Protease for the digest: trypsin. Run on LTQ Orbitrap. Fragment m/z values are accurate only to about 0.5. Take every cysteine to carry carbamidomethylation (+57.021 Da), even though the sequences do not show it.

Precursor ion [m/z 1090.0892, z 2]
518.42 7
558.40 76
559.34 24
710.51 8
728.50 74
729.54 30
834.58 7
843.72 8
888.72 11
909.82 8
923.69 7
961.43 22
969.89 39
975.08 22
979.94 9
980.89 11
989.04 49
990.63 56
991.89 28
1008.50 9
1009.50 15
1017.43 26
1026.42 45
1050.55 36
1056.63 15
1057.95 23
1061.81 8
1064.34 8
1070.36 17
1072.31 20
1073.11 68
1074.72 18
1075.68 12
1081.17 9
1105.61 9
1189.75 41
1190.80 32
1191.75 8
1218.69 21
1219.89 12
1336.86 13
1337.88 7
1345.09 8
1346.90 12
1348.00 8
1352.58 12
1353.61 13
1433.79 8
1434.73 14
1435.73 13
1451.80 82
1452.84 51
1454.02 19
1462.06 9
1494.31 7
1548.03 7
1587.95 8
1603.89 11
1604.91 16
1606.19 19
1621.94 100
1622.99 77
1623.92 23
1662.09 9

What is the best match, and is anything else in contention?
KLYLNSNKLDFDGLPSGIGK
Confidence: almost certain

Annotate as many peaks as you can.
{"558.40": "y6", "728.50": "y8", "843.72": "y9", "990.63": "y10", "1105.61": "y11", "1218.69": "y12", "1346.90": "y13", "1548.03": "y15", "969.89": "y18^2", "1026.42": "y19^2", "518.42": "b4", "1074.72": "b9", "1189.75": "b10", "1336.86": "b11", "1451.80": "b12", "1621.94": "b14", "710.51": "y8-18", "1056.63": "b9-18", "1433.79": "b12-18", "1434.73": "b12-17", "1603.89": "b14-18", "1604.91": "b14-17", "1081.17": "precursor-18^2", "559.34": "y6+i", "729.54": "y8+i", "1075.68": "b9+i", "1190.80": "b10+i", "1219.89": "y12+i", "1337.88": "b11+i", "1348.00": "y13+i", "1435.73": "b12-17+i", "1452.84": "b12+i", "1622.99": "b14+i"}

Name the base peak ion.
It is b14 at m/z 1621.94: the first 14 residues (KLYLNSNKLDFDGL), charge 1+.

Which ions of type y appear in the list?
y6, y8, y9, y10, y11, y12, y13, y15, y18 and y19.

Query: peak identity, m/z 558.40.
m/z 558.40 = y6; the last 6 residues (PSGIGK), charge 1+.

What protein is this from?
Protein flightless-1 homolog (Flii, Q9JJ28), residues 296 to 315.